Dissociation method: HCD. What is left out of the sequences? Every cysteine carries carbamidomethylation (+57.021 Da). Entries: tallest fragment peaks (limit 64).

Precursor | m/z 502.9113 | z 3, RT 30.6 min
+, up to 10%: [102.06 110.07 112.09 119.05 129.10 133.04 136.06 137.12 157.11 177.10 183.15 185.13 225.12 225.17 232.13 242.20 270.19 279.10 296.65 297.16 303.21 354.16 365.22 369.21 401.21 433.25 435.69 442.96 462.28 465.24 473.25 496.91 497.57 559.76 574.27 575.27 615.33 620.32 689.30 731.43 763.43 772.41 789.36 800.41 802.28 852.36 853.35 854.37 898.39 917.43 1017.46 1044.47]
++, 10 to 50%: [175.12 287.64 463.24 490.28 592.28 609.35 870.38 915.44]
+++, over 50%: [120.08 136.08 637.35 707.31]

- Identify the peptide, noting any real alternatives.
  RIYGFYDECKR
Confidence: firm

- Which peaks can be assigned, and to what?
  y1 (175.12), y2 (303.21), y3 (463.24), y3(2+) (232.13), y4 (592.28), y4(2+) (296.65), y5 (707.31), y5(2+) (354.16), y6 (870.38), y6(2+) (435.69), y7 (1017.46), b2 (270.19), b3 (433.25), b4 (490.28), b5 (637.35), b6 (800.41), b7 (915.44), b8 (1044.47), y1-H2O (157.11), y4-H2O (574.27), y4-H2O(2+) (287.64), y5-H2O (689.30), y6-H2O (852.36), y6-NH3 (853.35), b4-NH3 (473.25), b5-NH3 (620.32), a2 (242.20), a4 (462.28), a5 (609.35), a6 (772.41), parent-H2O(3+) (496.91), internal YD (279.10), imm(E) (102.06), imm(R-NH3) (112.09), imm(F) (120.08), imm(C(cam)) (133.04), imm(Y) (136.08)

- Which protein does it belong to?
  Serine/threonine-protein phosphatase PP1-alpha catalytic subunit (PPP1CA, P62136), residues 132 to 142; it is shared, with other genes numbering 2.

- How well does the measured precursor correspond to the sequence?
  +2.3 ppm, based on a calculated m/z of 502.9101.

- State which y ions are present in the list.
  y1, y2, y3, y4, y5, y6 and y7.